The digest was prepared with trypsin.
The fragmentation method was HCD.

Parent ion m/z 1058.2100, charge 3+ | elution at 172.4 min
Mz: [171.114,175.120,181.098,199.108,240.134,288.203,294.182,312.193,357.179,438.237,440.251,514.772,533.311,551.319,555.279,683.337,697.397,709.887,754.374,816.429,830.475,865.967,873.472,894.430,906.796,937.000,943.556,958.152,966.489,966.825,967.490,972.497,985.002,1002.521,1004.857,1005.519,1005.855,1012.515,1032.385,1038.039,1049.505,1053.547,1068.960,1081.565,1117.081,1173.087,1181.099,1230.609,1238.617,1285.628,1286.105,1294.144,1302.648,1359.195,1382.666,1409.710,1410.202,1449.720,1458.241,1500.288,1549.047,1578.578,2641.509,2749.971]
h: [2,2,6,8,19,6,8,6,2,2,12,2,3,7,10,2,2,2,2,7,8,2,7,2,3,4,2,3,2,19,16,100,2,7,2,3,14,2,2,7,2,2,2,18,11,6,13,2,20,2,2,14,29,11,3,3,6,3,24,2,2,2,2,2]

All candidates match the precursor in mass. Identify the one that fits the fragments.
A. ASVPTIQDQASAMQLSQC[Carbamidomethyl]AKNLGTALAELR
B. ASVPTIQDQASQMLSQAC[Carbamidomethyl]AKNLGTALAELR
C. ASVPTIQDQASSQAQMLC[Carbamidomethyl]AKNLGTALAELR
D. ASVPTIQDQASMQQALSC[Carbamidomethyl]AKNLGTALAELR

Answer A: ASVPTIQDQASAMQLSQC[Carbamidomethyl]AKNLGTALAELR.

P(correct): 99%
Fragment annotation: y27(3+) = 972.50, y24(2+) = 1302.65, y27(2+) = 1458.24, y23(2+) = 1238.62, b3-H2O = 240.13, y20(2+) = 1081.57, y24-NH3(2+) = 1294.14, y22(2+) = 1181.10, int. PTIQ = 440.25, y21(2+) = 1117.08, y25(2+) = 1359.20, int. PTIQD = 555.28, y8 = 830.48, int. PTI-H2O = 294.18, int. PT = 199.11, y15(2+) = 816.43, y19(2+) = 1038.04, y18(2+) = 1002.52, b6-H2O = 551.32, int. PTI = 312.19, y26(2+)+i = 1410.20, y2 = 288.20, int. PT-H2O = 181.10, y17(2+) = 937.00, y28(3+) = 1005.52, y26(2+) = 1409.71, y27-NH3(2+) = 1449.72, int. LG = 171.11, y9 = 943.56, b20-H2O(2+) = 1049.51, b5-H2O = 438.24, int. IQD = 357.18, int. PTIQDQ = 683.34, y1 = 175.12, b7 = 697.40